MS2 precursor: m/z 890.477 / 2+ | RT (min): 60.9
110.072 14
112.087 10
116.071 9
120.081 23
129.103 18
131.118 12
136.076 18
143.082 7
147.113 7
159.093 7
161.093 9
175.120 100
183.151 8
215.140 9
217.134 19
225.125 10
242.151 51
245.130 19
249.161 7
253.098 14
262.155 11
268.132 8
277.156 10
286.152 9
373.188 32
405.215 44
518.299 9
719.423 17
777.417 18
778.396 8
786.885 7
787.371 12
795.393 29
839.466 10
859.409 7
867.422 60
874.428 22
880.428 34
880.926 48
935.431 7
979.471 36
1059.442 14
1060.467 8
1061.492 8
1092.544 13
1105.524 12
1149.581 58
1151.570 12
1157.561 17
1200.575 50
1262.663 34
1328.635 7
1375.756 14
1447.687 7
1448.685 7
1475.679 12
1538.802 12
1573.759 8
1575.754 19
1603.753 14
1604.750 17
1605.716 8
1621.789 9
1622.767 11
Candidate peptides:
* LQYLLGISDSTAETLR (confidence 0.99)
Calculated monoisotopic mass: 1778.9414 Da; Matched intensity: 38%
Annotation: 112.09 R-NH3 immonium, 136.08 Y immonium, 175.12 y1, 225.13 b2-NH3, 242.15 b2, 405.22 b3, 518.30 b4, 777.42 y7, 874.43 y8-H2O, 979.47 y9, 1092.54 y10, 1149.58 y11, 1262.66 b12, 1375.76 y13, 1538.80 y14

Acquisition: Proteins were subjected to digestion with trypsin. The technique used to fragment the peptides was HCD.